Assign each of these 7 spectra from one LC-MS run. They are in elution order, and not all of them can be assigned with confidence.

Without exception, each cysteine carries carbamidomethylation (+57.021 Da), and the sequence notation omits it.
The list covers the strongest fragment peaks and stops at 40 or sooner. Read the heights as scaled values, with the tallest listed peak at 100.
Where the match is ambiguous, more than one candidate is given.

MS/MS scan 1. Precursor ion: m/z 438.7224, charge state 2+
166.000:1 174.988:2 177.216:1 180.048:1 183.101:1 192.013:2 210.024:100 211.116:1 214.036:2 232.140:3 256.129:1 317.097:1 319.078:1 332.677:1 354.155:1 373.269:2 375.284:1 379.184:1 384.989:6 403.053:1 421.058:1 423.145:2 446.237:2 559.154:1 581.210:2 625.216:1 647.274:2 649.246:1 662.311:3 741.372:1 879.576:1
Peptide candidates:
1) TLTDVDGR (fairly high)
PTMs: none | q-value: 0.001
Peak annotations: 232.140 = y2 | 446.237 = y4 | 662.311 = y6

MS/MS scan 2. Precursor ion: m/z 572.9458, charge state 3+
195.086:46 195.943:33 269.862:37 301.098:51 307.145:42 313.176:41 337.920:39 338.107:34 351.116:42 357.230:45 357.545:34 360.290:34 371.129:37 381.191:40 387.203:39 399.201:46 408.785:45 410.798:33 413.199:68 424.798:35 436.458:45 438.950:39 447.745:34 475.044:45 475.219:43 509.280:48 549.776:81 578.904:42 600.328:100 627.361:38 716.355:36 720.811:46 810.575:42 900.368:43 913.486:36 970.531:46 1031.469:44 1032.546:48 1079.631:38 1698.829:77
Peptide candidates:
1) GVETMTGQNVGAGKPDR (fairly high)
PTMs: none | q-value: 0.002
Peak annotations: 313.176 = y6-18^2 | 387.203 = y3 | 549.776 = y11^2 | 716.355 = y14^2 | 913.486 = y9

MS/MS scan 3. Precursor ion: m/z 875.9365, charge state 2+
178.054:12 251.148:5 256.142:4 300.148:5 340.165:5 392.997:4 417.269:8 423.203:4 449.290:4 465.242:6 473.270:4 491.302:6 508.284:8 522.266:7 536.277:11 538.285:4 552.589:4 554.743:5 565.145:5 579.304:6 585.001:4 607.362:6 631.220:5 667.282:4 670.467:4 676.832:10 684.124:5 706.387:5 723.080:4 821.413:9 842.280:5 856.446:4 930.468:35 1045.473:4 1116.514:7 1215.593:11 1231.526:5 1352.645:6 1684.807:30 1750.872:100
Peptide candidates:
1) IADVHVADPTVGGASDAR (fairly high)
PTMs: none | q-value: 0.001
Peak annotations: 508.284 = a5 | 536.277 = b5 | 579.304 = b12-18^2 | 676.832 = y14^2 | 706.387 = b7 | 821.413 = b8 | 930.468 = y10 | 1045.473 = y11 | 1116.514 = y12 | 1215.593 = y13 | 1352.645 = y14 | 1750.872 = parent

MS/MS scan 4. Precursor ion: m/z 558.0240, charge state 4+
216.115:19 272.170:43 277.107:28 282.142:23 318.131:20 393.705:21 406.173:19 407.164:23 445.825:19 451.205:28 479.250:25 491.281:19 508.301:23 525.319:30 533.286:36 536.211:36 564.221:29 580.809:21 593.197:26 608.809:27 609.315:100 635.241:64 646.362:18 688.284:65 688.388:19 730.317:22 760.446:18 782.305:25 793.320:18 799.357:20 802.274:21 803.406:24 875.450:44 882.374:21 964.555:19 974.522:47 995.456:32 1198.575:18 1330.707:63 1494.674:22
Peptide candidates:
1) QGEHEAFTLGWVADYPRPR (fairly high)
PTMs: none | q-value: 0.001
Peak annotations: 272.170 = y2 | 508.301 = y4-17 | 525.319 = y4 | 608.809 = y10^2 | 635.241 = b6-17 | 688.388 = y5 | 782.305 = b7-17 | 803.406 = y6 | 882.374 = b8-18 | 995.456 = b9-18

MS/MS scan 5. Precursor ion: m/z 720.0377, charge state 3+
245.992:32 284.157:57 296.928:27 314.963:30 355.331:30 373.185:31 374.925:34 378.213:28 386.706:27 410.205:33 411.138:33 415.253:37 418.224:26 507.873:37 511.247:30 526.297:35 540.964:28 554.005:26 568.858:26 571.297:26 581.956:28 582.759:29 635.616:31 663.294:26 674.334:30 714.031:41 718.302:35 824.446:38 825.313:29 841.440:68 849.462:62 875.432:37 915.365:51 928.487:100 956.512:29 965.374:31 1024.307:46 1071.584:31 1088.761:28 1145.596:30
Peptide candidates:
1) VGDAVDYVVVNVSSPNTPGLR (low)
Peak annotations: 526.297 = y5-17 | 571.297 = y11^2 | 714.031 = parent-18^3 | 841.440 = y8 | 928.487 = y9

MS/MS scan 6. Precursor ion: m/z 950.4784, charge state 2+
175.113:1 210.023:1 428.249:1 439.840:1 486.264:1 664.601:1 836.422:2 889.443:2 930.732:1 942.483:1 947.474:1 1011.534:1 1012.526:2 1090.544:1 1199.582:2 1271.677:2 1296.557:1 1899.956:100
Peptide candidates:
1) IDREDFLPSVLNYYR (low)
Peak annotations: 836.422 = y13^2 | 889.443 = b7 | 1011.534 = y8 | 1271.677 = y10 | 1899.956 = parent

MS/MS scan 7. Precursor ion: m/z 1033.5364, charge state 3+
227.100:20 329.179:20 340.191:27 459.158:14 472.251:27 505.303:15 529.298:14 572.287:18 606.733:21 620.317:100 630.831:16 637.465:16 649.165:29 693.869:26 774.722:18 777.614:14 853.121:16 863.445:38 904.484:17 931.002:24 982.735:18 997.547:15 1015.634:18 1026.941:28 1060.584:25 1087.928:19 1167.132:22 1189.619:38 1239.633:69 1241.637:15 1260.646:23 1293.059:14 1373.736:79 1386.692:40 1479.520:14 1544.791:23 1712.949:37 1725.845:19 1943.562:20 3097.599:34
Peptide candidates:
1) HNAPIDVTLVEALPEIFPPGDSEIQGALR (low)
Peak annotations: 227.100 = PE internal | 472.251 = b9-18^2 | 620.317 = y12^2 | 630.831 = b12^2 | 863.445 = y16^2 | 1060.584 = b10 | 1189.619 = b11 | 1239.633 = y12 | 1260.646 = b12 | 1373.736 = b13 | 1386.692 = y13 | 1712.949 = b16

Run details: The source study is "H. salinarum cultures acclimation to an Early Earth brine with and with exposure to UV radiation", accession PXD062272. Material from Halobacterium salinarum NRC-1 was analysed. Sample details: strain: NRC-1; material: cell envelope extract; extract: cell envelope proteins, tryptic digest. Peptides were produced with trypsin as the protease. Note that the instrument was maXis.